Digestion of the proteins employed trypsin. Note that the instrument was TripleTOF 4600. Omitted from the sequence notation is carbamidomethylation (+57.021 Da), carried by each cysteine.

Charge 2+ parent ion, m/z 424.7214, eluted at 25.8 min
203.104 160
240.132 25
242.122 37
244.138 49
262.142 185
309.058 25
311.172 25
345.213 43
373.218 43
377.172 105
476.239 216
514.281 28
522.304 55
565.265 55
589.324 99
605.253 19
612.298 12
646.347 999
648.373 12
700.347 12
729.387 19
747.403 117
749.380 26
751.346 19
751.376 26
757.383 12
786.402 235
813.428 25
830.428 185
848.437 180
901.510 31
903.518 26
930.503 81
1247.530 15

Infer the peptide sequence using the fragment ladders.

Neutral mass 847.428 Da (precursor m/z 424.7214, 2+).

With water plus a proton (19.018) as the starting point, the y ladder from the C-terminus reads:
y2 262.142: +243.124 = maybe D + K, or R + S; order not shown
y3 377.172: +115.030 = D
y4 476.239: +99.067 = V
y5 589.324: +113.085 = L/I
y6 646.347: +57.023 = G
y7 747.403: +101.056 = T
Going from the last y ion to the whole peptide (MH+): 101.03 = T

Sequence with mass gaps: TTGLVD<243.124>. L is written for L/I.

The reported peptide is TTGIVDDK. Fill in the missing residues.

243.124: DK, 243.122 by calculation
The whole peptide comes to 847.429 Da, against 847.428 measured.

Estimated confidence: firm, 99%
Identified fragments: 203.104 is b2+, 262.142 is y2+, 377.172 is y3+, 476.239 is y4+, 589.324 is y5+, 646.347 is y6+, 729.387 is y7-H2O+, 747.403 is y7+